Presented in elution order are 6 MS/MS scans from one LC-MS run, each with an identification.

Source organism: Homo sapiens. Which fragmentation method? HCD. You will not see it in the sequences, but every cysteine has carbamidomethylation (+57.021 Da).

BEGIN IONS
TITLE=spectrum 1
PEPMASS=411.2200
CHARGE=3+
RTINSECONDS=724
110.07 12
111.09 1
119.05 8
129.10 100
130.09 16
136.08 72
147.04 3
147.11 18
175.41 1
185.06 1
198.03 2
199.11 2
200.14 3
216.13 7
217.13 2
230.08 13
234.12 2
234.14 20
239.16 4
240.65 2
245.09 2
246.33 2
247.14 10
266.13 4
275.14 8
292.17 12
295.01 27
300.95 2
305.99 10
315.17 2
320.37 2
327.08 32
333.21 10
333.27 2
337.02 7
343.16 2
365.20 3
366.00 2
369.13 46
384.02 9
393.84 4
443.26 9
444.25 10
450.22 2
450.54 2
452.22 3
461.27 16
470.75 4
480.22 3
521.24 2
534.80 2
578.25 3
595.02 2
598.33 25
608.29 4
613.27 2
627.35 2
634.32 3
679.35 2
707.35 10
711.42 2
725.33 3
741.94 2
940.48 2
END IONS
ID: YKDNLHQVSK [99%]
Explained intensity: 63%
Peak annotations:
mz,ion
110.07,Imm-H
129.10,y(1)-H2O
130.09,y(1)-NH3
136.08,Imm-Y
147.11,y(1)
216.13,y(2)-H2O
230.08,int DN
234.14,y(2)
266.13,int HQ
275.14,b(2)-NH3
292.17,b(2)
315.17,int QVS
333.21,y(3)
343.16,int DNL
365.20,int NLH
443.26,y(4)-H2O
444.25,y(4)-NH3
450.22,b(7) 2+
461.27,y(4)
470.75,y(8) 2+
480.22,int DNLH
521.24,b(4)
534.80,y(9) 2+
598.33,y(5)
634.32,b(5)
711.42,y(6)
940.48,y(8)

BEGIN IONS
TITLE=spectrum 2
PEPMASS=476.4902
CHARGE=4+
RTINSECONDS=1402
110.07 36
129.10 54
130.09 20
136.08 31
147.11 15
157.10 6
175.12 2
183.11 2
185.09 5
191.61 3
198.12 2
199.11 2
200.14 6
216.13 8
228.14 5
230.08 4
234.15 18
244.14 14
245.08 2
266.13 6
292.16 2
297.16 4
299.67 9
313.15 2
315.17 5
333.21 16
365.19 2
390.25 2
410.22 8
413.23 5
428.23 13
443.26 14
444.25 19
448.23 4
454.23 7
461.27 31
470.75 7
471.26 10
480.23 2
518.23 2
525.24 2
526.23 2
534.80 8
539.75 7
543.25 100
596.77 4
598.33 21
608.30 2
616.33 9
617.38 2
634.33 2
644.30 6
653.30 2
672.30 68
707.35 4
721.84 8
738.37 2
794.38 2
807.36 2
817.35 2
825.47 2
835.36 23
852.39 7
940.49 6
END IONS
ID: RSPSDEYKDNLHQVSK [99%]
Explained intensity: 94%
Peak annotations:
mz,ion
110.07,Imm-H
129.10,y(1)-H2O
130.09,y(1)-NH3
136.08,Imm-Y
147.11,y(1)
157.10,int SP-CO
185.09,int SP
200.14,int NL-CO
216.13,y(2)-H2O
228.14,int NL
230.08,int DN
234.15,y(2)
244.14,b(2)
245.08,int DE
266.13,int HQ
292.16,int YK
297.16,int QVS-H2O
299.67,y(5) 2+
315.17,int QVS
333.21,y(3)
365.19,int NLH
410.22,b(4)-H2O
413.23,y(7) 2+
428.23,b(4)
443.26,y(4)-H2O
444.25,y(4)-NH3
454.23,y(11) 3+
461.27,y(4)
470.75,y(8) 2+
471.26,int KDNL
525.24,b(5)-H2O
526.23,b(5)-NH3
534.80,y(9) 2+
539.75,b(9) 2+
543.25,b(5)
596.77,b(10) 2+
598.33,y(5)
616.33,y(10) 2+
644.30,b(11)-H2O 2+
653.30,b(11) 2+
672.30,b(6)
721.84,b(12) 2+
738.37,y(12) 2+
817.35,b(7)-H2O
825.47,y(7)
835.36,b(7)
940.49,y(8)

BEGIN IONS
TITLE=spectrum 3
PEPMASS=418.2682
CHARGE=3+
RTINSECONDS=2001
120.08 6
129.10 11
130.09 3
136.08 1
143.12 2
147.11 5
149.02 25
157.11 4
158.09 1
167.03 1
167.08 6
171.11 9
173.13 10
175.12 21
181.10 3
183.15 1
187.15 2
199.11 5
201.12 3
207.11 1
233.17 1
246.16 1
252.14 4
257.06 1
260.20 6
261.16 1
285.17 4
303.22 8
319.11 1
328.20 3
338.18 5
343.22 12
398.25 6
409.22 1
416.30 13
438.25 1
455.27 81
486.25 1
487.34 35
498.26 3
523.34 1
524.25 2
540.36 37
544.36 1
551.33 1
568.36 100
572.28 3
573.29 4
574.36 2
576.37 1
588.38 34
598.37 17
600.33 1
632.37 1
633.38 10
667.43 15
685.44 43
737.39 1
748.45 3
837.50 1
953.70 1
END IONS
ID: RQLGLPTALKR [99%]
Explained intensity: 74%
Peak annotations:
mz,ion
143.12,int LG-CO
157.11,y(1)-H2O
158.09,y(1)-NH3
171.11,int LG
175.12,y(1)
181.10,int PT-H2O
199.11,int PT
285.17,b(2)
303.22,y(2)
343.22,y(6) 2+
398.25,b(3)
416.30,y(3)
438.25,b(4)-NH3
455.27,b(4)
487.34,y(4)
540.36,a(5)
551.33,b(5)-NH3
568.36,b(5)
588.38,y(5)
667.43,y(6)-H2O
685.44,y(6)
748.45,b(7)-H2O
837.50,b(8)

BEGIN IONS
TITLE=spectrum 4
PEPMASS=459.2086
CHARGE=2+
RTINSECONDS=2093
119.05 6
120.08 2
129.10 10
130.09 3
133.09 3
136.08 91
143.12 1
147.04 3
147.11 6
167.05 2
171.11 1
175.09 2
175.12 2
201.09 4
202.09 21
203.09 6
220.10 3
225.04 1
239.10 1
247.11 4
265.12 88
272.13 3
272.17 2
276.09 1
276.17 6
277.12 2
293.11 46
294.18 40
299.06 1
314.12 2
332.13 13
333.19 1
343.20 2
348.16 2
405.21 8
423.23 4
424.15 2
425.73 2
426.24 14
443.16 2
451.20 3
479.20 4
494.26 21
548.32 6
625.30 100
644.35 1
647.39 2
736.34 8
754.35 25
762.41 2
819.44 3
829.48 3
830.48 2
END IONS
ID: YEMAEFK [99%]
Explained intensity: 83%
Peak annotations:
mz,ion
120.08,Imm-F
129.10,y(1)-H2O
130.09,y(1)-NH3
136.08,Imm-Y
147.11,y(1)
175.09,int MA-CO
201.09,int AE
203.09,int MA
265.12,a(2)
276.17,y(2)-H2O
277.12,int EF
293.11,b(2)
294.18,y(2)
314.12,int EMA-H2O
332.13,int EMA
348.16,int AEF
405.21,y(3)-H2O
423.23,y(3)
424.15,b(3)
479.20,int MAEF
494.26,y(4)
625.30,y(5)
736.34,y(6)-H2O
754.35,y(6)

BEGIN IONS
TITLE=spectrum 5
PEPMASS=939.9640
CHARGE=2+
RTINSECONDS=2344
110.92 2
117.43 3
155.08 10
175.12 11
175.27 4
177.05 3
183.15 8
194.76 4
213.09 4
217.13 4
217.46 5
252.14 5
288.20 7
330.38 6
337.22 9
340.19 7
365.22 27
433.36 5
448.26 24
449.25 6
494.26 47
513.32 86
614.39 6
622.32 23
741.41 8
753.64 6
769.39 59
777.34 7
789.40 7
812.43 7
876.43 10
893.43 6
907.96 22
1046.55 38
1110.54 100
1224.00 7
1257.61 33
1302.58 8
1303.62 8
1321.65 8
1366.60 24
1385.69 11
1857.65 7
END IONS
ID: PGPLEQFPHSM(ox)EPQLR [99%]
Explained intensity: 73%
Peak annotations:
mz,ion
155.08,b(2)
175.12,y(1)
252.14,b(3)
288.20,y(2)
337.22,a(4)
340.19,int PLE
365.22,b(4)
494.26,b(5)
513.32,y(4)
622.32,b(6)
769.39,b(7)
789.40,y(6)
812.43,y(7)-CH4SO
876.43,y(7)
907.96,parent-CH4SO 2+
1110.54,y(9)
1257.61,y(10)
1366.60,b(12)
1385.69,y(11)

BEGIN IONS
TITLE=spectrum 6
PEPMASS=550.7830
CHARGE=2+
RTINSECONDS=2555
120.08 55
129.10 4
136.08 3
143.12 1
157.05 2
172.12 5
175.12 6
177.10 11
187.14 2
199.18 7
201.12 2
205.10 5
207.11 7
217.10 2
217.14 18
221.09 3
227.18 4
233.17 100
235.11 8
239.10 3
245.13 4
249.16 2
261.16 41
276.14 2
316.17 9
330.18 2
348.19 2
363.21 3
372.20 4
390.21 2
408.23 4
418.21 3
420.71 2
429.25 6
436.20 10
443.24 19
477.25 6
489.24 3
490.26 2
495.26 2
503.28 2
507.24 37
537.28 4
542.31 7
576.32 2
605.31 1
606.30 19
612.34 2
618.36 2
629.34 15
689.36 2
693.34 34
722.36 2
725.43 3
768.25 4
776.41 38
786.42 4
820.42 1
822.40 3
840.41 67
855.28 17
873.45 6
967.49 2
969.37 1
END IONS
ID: FIFSVANM(ox)R [99%]
Explained intensity: 76%
Peak annotations:
mz,ion
120.08,Imm-F
175.12,y(1)
207.11,int FS-CO
217.10,int FS-H2O
233.17,a(2)
235.11,int FS
261.16,b(2)
330.18,int IFS-H2O
348.19,int IFS
372.20,y(3)-CH4SO
408.23,b(3)
420.71,y(7) 2+
436.20,y(3)
443.24,y(4)-CH4SO
477.25,y(8) 2+
495.26,b(4)
507.24,y(4)
542.31,y(5)-CH4SO
576.32,b(5)-H2O
606.30,y(5)
629.34,y(6)-CH4SO
693.34,y(6)
776.41,y(7)-CH4SO
822.40,y(7)-H2O
840.41,y(7)